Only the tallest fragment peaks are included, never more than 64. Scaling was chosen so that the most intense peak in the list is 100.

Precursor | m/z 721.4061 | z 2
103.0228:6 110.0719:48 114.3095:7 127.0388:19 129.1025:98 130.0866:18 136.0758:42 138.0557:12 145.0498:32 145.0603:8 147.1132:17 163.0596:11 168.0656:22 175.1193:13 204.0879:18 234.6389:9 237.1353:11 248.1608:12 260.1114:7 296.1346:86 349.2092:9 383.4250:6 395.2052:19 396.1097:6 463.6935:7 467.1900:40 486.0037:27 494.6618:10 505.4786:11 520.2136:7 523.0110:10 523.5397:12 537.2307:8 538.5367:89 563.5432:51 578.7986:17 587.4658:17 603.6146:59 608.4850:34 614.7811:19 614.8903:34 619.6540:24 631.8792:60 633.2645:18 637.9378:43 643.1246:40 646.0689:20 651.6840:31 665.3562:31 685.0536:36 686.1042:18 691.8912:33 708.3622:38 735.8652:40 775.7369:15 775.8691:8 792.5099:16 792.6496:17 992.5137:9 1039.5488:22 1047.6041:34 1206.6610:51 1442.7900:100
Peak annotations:
| m/z | ion |
|---|---|
| 147.11 | y1+ +K |
| 248.16 | y2+ +T |
| 349.21 | y3+ +T |
| 1047.60 | y9+ |
| 296.13 | b3+ +GTH |
| 395.21 | b4+ +V |
| 129.10 | y1-H2O+ |
| 130.09 | y1-NH3+ |
| 110.07 | Imm-H |
ID: GTHVKDQLLTTTK
Conf.: good
Next best: none in contention
Modifications: none | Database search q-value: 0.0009 | Organism: Trypanosoma brucei | Stretches of unproven order: G1-H3, K5-T10

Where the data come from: Sample from Trypanosoma brucei. The proteins had been digested by trypsin. Acquisition was done on Q Exactive. Note that fragments of known charge are reported as if singly charged.